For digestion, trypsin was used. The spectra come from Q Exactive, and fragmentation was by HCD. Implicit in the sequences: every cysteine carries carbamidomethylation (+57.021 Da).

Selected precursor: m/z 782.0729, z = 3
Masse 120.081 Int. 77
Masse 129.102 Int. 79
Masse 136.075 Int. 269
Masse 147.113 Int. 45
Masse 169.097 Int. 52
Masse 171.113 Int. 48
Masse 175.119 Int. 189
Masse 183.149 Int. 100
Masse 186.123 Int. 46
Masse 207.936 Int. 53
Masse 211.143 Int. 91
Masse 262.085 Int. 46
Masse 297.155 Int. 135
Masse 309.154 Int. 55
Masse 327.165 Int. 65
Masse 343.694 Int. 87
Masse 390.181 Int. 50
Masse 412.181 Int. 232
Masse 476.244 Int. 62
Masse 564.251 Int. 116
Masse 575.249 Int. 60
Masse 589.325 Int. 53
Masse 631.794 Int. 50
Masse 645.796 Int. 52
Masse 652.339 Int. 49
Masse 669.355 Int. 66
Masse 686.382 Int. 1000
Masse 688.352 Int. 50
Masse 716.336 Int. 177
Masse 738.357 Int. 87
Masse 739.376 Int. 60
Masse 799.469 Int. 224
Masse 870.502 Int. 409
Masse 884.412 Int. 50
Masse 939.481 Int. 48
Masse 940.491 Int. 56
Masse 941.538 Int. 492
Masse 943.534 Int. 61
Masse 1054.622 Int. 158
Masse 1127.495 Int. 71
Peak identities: 175.119 -> y1 +R, 476.244 -> y4 +TAE, 589.325 -> y5 +L, 686.382 -> y6 +P, 343.694 -> y6++, 799.469 -> y7 +L, 870.502 -> y8 +A, 941.538 -> y9 +A, 1054.622 -> y10 +L, 262.085 -> b2 +M(+15.99)N, 390.181 -> b3 +K, 716.336 -> b6 +PTQ, 1127.495 -> b10, 564.251 -> b10++, 645.796 -> b11++ +Y, 669.355 -> y6-NH3, 652.339 -> b6-CH4SO, 169.097 -> int. PA, 183.149 -> int. LP-CO, 211.143 -> int. LP, 297.155 -> int. QPA, 309.154 -> int. PTQ-H2O, 327.165 -> int. PTQ, 412.181 -> int. PAQD, 136.075 -> immonium Y
Likeliest peptide: M(+15.99)NKPTQPAQDYLAALPLTAER, 99%
Molecular formula: C102H166N28O33S; Calculated mass: 2343.1893 Da; Matched intensity: 83%; Cleavages seen: 12 of 20; Observed mass: 2343.197 Da; Residues whose order the peaks leave open: M1-N2, P4-Q6, P7-D10, T18-E20